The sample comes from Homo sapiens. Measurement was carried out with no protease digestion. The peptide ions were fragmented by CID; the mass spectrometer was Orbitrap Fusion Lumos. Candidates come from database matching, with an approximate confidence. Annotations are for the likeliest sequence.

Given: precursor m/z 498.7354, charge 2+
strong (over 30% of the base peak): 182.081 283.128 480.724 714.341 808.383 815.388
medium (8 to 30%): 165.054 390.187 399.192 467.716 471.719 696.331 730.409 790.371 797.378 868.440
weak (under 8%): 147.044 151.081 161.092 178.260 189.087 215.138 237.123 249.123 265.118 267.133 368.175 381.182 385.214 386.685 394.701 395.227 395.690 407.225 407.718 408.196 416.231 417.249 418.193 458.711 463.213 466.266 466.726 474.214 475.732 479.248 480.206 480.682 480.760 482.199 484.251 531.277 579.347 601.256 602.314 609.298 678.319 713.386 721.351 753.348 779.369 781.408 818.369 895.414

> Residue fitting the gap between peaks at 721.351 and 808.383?
The gap equals 87.032 and corresponds to serine (S), which has a residue mass of 87.032.

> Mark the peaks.
182.081 y1 +Y; 283.128 y2 +T; 721.351 y6; 808.383 y7 +S; 895.414 y8 +S; 189.087 b2 +TS; 601.256 b6; 714.341 b7 +L; 815.388 b8 +T; 408.196 b8^2; 265.118 y2-H2O; 479.248 y4-H2O; 790.371 y7-H2O; 395.690 y7-H2O^2; 482.199 b5-H2O; 696.331 b7-H2O; 797.378 b8-H2O; 399.192 b8-H2O^2; 161.092 a2; 215.138 int TL

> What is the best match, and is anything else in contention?
TSSSHTLTY
Estimated probability: 0.99
Alternative assignments: -
Probable co-eluting peptide: KSSDIAKTF (2+, m/z 498.77): 267.133 y2; 395.227 y3; 418.193 b4; 466.266 y4; 531.277 b5; 579.347 y5; 602.314 b6; 730.409 b7; 781.408 y7; 868.440 y8